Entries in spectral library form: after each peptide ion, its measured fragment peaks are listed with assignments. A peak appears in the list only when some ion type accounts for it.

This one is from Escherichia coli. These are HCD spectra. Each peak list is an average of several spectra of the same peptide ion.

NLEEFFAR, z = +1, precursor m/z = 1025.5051
86.097 23 L/I immonium
102.055 8 E immonium
112.088 17 R-NH3 immonium
120.081 18 F immonium
157.108 5 y1-H2O
175.119 91 y1
200.139 8 a2
228.133 30 b2
246.157 5 y2
259.092 8 internal EE
277.119 8 internal EF
357.178 20 b3
469.195 7 b4-NH3
486.221 25 b4
523.263 7 y4-NH3
540.292 37 y4
605.300 5 a5
633.282 15 b5
669.334 37 y5
1007.484 4 parent-H2O
1008.475 100 parent-NH3
Reliability: high

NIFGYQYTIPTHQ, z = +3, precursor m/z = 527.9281
193.097 4 y3++
200.139 73 a2
221.091 2 internal GY
228.134 23 b2
237.123 2 internal YT-CO
239.114 6 internal TH
241.621 9 y4++
247.107 5 internal YT-H2O
265.118 2 internal YT
266.124 4 y2-H2O
267.109 2 y2-NH3
284.135 38 y2
318.154 7 internal PTH-H2O
336.167 10 internal PTH
349.151 5 internal GYQ
368.159 6 y3-NH3
375.204 6 b3
385.184 14 y3
432.226 7 b4
464.225 9 y4-H2O
482.236 100 y4
496.219 8 internal FGYQ
578.261 3 b5-NH3
595.323 17 y5
596.318 5 y5 M+1
695.349 2 a6
696.367 12 y6
706.322 4 b6-NH3
723.345 6 b6
841.420 4 y7-H2O
859.430 9 y7
886.411 2 b7
969.448 2 b8-H2O
Reliability: high

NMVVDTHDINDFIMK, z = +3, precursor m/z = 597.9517
129.102 39 y1-H2O
130.087 29 y1-NH3
147.113 53 y1
171.149 23 internal VV-CO
199.144 11 internal VV
218.096 100 a2
228.135 10 internal IN
229.064 28 b2-NH3
239.114 18 internal TH
246.091 54 b2
253.093 8 internal HD
260.143 11 y2-H2O
278.153 80 y2
328.132 7 b3-NH3
345.159 26 b3
377.145 7 internal NDF
391.238 16 y3
469.167 10 internal DTHD
538.307 25 y4
566.777 40 y9++
617.300 41 y10++
653.332 9 y5
674.814 33 y11++
715.341 8 y12-H2O++
724.348 50 y12++
767.376 21 y6
773.883 28 y13++
880.461 24 y7
995.487 52 y8
1132.546 17 y9
1348.624 11 y11
Reliability: high

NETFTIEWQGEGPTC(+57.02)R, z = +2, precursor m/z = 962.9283
101.072 11 Q immonium
102.055 12 E immonium
120.081 44 F immonium
158.093 6 y1-NH3
159.092 12 W immonium
175.119 51 y1
187.143 9 internal TI-CO
197.129 17 internal TI-H2O
215.139 11 internal TI
216.098 25 a2
226.081 27 b2-H2O
227.066 9 b2-NH3
244.092 94 b2
327.130 76 b3-H2O
345.140 32 b3
474.198 16 b4-H2O
533.247 20 y4
573.246 9 y5-NH3
575.244 16 b5-H2O
590.272 93 y5
593.261 14 b5
719.314 12 y6
776.335 89 y7
887.371 25 y8-NH3
904.390 55 y8
1090.472 100 y9
1219.519 97 y10
1332.597 38 y11
1433.643 34 y12
1580.718 17 y13
Reliability: high

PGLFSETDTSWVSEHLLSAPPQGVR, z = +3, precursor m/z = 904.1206
120.081 32 F immonium
127.087 17 a2
155.082 86 b2
159.091 18 W immonium
175.119 24 y1
201.123 8 internal LS
240.170 10 a3
251.150 7 internal HL
268.166 73 b3
285.156 7 internal QGV
354.140 8 internal SEH
387.241 23 a4
415.233 14 b4
556.317 9 y5
587.840 7 y11++
588.343 8 y11++ M+1
636.345 11 y6-NH3
653.374 100 y6
724.410 32 y7
811.443 72 y8
837.371 15 b15++
847.377 6 b8
898.442 6 parent-NH3+++
924.526 86 y9
932.482 9 y17++
1037.610 38 y10
1040.528 11 y19++
1148.566 16 y21++
1174.671 21 y11
1222.095 12 y22++
1303.706 9 y12
1320.618 6 b12
1390.739 29 y13
1489.812 10 y14
1536.700 8 b14
Reliability: high